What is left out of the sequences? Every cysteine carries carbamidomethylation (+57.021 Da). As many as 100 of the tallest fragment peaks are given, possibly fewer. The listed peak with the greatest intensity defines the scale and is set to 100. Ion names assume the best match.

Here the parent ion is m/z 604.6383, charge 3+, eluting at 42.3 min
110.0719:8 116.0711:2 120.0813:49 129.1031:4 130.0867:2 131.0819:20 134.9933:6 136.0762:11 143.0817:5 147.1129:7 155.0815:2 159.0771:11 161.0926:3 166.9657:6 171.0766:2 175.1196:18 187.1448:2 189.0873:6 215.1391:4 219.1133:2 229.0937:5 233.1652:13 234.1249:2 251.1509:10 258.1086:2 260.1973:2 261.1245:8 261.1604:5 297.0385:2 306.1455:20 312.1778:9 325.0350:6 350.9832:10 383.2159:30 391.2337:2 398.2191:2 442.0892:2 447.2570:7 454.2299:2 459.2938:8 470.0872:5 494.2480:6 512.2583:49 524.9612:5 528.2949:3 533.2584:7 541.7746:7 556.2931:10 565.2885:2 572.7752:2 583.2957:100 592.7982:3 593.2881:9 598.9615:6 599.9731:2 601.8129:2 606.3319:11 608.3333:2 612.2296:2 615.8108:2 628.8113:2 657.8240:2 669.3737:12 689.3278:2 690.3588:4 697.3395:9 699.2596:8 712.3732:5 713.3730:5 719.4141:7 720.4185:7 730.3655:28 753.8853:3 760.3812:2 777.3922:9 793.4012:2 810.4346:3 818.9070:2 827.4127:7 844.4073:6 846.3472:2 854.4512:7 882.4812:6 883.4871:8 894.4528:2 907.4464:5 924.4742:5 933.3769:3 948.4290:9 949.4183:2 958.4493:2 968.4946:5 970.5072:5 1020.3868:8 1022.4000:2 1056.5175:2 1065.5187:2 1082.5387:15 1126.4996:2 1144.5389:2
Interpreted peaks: [(175.1196, "y1"), (312.1778, "y2"), (383.2159, "y3"), (512.2583, "y4"), (583.2957, "y5"), (730.3655, "y6"), (844.4073, "y7"), (958.4493, "y8"), (628.8113, "y11^2"), (697.3395, "y12^2"), (753.8853, "y13^2"), (827.4127, "y14^2"), (159.0771, "b2"), (306.1455, "b3"), (556.2931, "b5"), (669.3737, "b6"), (854.4512, "b8"), (968.4946, "b9"), (1082.5387, "b10"), (541.7746, "b10^2"), (494.2480, "y4-18"), (565.2885, "y5-18"), (1126.4996, "y10-17"), (818.9070, "y14-17^2"), (1065.5187, "b10-17"), (533.2584, "b10-17^2"), (131.0819, "a2"), (528.2949, "a5"), (598.9615, "p-17^3"), (219.1133, "AF internal"), (229.0937, "NN internal"), (233.1652, "FL-28 internal"), (251.1509, "LH internal"), (261.1604, "FL internal"), (398.2191, "FLH internal"), (110.0719, "Imm-H"), (120.0813, "Imm-F")]
Candidate: SAFLHLGQNNFAEAHR [near certain, 99%]
Mods: none
Formula: C80H118N26O23
Mass error: +3.7 ppm
Matched intensity: 64%
Bonds covered: 13 of 15
Taxon: Homo sapiens
Observed mass: 1810.893 Da

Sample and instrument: Source species: Homo sapiens. Spectra were acquired by HCD fragmentation.